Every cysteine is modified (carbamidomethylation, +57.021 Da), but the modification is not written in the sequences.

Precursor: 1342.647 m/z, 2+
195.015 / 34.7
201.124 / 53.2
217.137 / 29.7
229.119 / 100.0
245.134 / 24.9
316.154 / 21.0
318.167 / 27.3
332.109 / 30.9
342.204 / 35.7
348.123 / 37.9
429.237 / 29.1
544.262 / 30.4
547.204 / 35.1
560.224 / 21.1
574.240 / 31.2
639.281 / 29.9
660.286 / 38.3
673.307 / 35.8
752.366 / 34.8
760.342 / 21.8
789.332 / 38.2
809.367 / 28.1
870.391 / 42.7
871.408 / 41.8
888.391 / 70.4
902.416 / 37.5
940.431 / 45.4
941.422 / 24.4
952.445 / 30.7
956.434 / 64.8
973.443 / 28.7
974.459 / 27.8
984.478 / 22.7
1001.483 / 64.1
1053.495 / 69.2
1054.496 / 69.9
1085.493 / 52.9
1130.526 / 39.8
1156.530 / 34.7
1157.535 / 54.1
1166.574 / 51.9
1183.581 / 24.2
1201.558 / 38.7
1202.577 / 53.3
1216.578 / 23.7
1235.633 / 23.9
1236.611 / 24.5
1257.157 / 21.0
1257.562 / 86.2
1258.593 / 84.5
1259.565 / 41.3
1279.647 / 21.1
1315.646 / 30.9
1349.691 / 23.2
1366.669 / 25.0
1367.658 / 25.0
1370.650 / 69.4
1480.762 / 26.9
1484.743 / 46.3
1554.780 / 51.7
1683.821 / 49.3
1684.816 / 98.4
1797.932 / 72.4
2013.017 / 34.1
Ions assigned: 318.17 y3; 956.43 y8; 1085.49 y9; 1156.53 y10; 1257.56 y11; 1370.65 y12; 1554.78 y14; 1683.82 y15; 229.12 b2; 342.20 b3; 429.24 b4; 544.26 b5; 673.31 b6; 760.34 b7; 888.39 b8; 1001.48 b9; 1130.53 b10; 1201.56 b11; 870.39 b8-18; 201.12 a2; 316.15 ISD internal; 332.11 SDE internal; 348.12 SEM internal; 1684.82 y15 13C
Ranking:
1. VEISDESQLEALLTAEKYSEMIGE (weak)
2. VEISDESQIEALLTAEKYSEMIGE (weak)
Mass alone cannot separate the I and L versions.
Observed mass: 2683.279 Da

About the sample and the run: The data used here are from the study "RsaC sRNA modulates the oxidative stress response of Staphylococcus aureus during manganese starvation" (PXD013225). Source organism: Staphylococcus aureus. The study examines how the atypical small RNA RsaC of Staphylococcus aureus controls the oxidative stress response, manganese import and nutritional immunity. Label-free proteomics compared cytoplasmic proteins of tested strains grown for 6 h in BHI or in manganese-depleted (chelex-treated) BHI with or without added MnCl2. Enzymatic digestion was performed using trypsin.